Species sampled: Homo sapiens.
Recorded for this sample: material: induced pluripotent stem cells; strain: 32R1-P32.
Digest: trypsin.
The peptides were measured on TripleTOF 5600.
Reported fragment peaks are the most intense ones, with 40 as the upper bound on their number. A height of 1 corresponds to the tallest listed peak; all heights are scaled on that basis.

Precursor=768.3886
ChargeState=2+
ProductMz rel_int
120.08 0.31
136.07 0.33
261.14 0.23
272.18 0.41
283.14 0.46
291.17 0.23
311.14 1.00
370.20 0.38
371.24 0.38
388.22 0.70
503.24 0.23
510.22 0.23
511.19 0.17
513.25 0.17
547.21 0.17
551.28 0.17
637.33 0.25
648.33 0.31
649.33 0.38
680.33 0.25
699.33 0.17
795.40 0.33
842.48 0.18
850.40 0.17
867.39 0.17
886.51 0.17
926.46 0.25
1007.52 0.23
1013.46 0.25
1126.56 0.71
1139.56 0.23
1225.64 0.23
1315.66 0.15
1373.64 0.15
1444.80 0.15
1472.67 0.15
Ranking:
- FYVLSMFPYPSGK, 0.99
Formula: C76H106N14O18S | Monoisotopic mass: 1534.7530 Da | Mass error: +6.3 ppm | Bond coverage: 8 of 12 | Source protein: Leucine--tRNA ligase, mitochondrial (LARS2, Q15031) | Location: 84-96 | Protein's organism: Homo sapiens | Residues whose order the peaks leave open: F1-Y2, P10-K13
Fragment annotation:
- immonium F, 120.08
- immonium Y, 136.07
- b2, 311.14
- y4, 388.22
- y5, 551.28
- y6, 648.33
- y7, 795.40
- y8, 926.46
- y9, 1013.46
- y10, 1126.56
- y11, 1225.64